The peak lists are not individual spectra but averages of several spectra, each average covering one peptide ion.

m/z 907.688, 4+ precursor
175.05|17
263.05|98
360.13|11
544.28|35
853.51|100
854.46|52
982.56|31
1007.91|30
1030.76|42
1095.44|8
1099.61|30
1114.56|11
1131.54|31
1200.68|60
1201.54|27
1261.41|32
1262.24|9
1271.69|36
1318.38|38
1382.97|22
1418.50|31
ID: VYASANDAAENNFVTHWLN[Deamidated]THASMEPIVIAANR - 30%; else VYASANDAAEN[Deamidated]NFVTHWLNTHASMEPIVIAANR - 20%; else VYASANDAAENN[Deamidated]FVTHWLNTHASMEPIVIAANR - 20%; else VYASAN[Deamidated]DAAENNFVTHWLNTHASMEPIVIAANR - 15%
The fragments leave the site open.
Ions assigned (best match): 175.05 is y1+, 263.05 is b2+, 360.13 is y3+, 544.28 is y5+, 853.51 is y8+, 854.46 is y8+ M+1, 982.56 is y9+, 1030.76 is y18++, 1095.44 is y10-H2O+, 1131.54 is y20++, 1200.68 is y11+, 1201.54 is y11+ M+1, 1261.41 is y22++, 1271.69 is y12+, 1318.38 is y23++, 1382.97 is y24++, 1418.50 is y25++

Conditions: The biological source of the sample is Zea mays. MS2 fragmentation method: HCD. MS2 resolution: low (0.5 m/z tolerance).